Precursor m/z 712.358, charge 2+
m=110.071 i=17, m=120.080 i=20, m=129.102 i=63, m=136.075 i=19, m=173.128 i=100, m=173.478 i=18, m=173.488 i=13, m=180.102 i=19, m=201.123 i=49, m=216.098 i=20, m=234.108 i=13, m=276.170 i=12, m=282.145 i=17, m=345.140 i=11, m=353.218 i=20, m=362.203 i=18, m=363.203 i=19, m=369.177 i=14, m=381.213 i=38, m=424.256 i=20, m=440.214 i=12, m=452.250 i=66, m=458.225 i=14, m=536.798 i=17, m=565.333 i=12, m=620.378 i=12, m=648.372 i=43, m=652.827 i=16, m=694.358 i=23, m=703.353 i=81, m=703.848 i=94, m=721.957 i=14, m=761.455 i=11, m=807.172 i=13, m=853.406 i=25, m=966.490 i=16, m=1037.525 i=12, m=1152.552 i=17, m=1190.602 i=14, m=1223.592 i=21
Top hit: SLADAINTEFKNT (near certain)
Mods: none
Molecular formula: C61H98N16O23
Source protein: Vimentin (VIM, P08670)
Position in protein: 87-99
Organism: Homo sapiens
Peak assignments:
  173.128 a2
  703.848 parent-NH3 2+
  703.353 parent-H2O 2+
  201.123 b2
  853.406 y7
  1223.592 y11
  120.080 immonium F
  216.098 y2-H2O
  362.203 y3
  1152.552 y10
  966.490 y8
  652.827 b12 2+
  458.225 b5
  1190.602 b11
  369.177 b4-H2O
  234.108 y2
  1037.525 y9
  440.214 b5-H2O
  276.170 int. FK
  345.140 int. NTE

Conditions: Sample source (organism): Homo sapiens. HLA-I complexes from SK-N-MC/HLA-A*02:01 cells were immunoprecipitated (bb7.2 then w6/32) and acid-eluted. Peptides were fractionated on monolithic C18 RP-HPLC into pools, then analysed label-free on an Orbitrap Fusion. Sample details: run type: fraction series; strain: SK-N-MC expressing HLA-A*02:01; material: cells; health: Ewing sarcoma; treatment: interferon gamma; dose: 100 IU/mL; time: 24 h; extract: HLA class I peptides (bb7.2 immunoprecipitation); fraction: 1. A protease was not used on the sample before the peptides were measured. Acquisition details: instrument Orbitrap Fusion, fragmentation HCD.